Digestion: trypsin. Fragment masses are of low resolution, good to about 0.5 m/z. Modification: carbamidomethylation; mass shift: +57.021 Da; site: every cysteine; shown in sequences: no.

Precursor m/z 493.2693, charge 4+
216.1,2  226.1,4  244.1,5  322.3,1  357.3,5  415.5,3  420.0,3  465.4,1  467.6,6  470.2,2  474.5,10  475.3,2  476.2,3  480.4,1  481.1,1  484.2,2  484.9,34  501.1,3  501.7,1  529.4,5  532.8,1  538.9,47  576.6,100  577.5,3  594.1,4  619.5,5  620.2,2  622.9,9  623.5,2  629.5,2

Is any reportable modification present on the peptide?
No, none to report.

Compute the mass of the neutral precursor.
Subtract 1.00728 from the m/z and multiply the result by 4: 1969.048 Da.

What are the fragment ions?
- 415.5: y7^2+
- 529.4: y9^2+ +DI
- 594.1: y10^2+ +E
- 629.5: y11^2+ +A
- 538.9: y14^3+ +IDK
- 576.6: y15^3+ +L
- 244.1: b2 +NE
- 470.2: b4 +LI
- 226.1: b2-H2O
- 216.1: a2

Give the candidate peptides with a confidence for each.
1. NELIDKAEDIADQVLRK | almost certain